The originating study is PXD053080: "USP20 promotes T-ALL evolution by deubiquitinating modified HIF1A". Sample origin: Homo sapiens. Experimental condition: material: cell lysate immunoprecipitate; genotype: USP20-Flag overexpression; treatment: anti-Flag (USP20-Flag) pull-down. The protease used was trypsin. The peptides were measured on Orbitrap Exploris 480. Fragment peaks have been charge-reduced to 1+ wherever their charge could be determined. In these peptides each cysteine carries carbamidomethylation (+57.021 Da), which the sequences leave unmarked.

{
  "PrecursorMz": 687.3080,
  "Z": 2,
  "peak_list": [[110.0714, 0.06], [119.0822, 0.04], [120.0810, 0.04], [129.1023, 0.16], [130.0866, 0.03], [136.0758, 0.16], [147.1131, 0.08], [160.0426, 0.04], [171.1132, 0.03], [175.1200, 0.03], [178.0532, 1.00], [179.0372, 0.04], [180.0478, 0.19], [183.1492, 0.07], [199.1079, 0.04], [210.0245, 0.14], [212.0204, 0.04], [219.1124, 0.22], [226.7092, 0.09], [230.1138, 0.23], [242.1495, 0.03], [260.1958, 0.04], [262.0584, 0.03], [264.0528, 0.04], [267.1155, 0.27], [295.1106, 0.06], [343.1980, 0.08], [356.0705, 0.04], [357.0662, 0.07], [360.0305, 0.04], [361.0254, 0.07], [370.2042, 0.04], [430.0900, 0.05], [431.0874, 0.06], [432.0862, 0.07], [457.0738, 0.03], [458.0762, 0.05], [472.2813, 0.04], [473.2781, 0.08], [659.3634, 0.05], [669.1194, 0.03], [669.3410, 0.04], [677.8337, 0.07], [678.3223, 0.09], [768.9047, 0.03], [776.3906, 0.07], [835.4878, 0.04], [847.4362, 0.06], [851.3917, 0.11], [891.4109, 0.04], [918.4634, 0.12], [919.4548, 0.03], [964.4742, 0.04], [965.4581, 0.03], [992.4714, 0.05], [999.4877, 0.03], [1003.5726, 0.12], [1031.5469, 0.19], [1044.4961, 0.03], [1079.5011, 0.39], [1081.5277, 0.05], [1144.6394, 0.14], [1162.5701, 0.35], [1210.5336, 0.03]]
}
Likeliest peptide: YMSTDCENLLK - 0.99
Modified residues: only the fixed ones
Calculated mass: 1372.6003 Da
Backbone bonds with an ion: 7 of 10
Explained peaks: 129.1023: y(1)-H2O, 130.0866: y(1)-NH3, 136.0758: imm Y, 147.1131: y(1), 260.1958: y(2), 267.1155: a(2), 295.1106: b(2), 776.3906: y(6), 891.4109: y(7), 992.4714: y(8), 1079.5011: y(9), 1210.5336: y(10)